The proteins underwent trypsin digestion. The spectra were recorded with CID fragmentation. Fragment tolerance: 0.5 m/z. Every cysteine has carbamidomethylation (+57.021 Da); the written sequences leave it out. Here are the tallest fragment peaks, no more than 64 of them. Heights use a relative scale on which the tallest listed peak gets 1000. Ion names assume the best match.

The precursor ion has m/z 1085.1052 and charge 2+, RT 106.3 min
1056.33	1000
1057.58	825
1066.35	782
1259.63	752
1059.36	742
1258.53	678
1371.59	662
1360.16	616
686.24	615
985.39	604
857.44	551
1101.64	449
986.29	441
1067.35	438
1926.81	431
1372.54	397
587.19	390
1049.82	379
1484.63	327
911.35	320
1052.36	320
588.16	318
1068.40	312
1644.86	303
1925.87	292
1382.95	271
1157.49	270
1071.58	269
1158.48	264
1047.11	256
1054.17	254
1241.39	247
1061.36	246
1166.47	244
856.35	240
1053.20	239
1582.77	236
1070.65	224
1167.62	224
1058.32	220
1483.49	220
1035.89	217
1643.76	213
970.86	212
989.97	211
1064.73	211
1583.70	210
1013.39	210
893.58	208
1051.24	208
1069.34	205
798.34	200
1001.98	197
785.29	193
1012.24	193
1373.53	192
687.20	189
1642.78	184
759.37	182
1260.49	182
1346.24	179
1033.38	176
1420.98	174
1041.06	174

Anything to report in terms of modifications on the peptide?
No modifications to list.

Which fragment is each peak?
587.19 y5 | 686.24 y6 | 785.29 y7 | 856.35 y8 | 985.39 y9 | 1056.33 y10 | 1157.49 y11 | 1258.53 y12 | 1371.59 y13 | 1484.63 y14 | 1642.78 y16 | 970.86 y20++ | 798.34 b9 | 911.35 b10 | 1582.77 b17 | 1925.87 b20 | 1166.47 b13-H2O | 687.20 y6 isotope | 986.29 y9 isotope | 1167.62 b13-H2O isotope | 1372.54 y13 isotope | 1583.70 b17 isotope | 1643.76 y16 isotope | 1926.81 b20 isotope

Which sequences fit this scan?
LDAAGVASLLTTAEAVVTEIPK
Posterior probability: 99%

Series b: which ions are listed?
b9, b10, b17 and b20.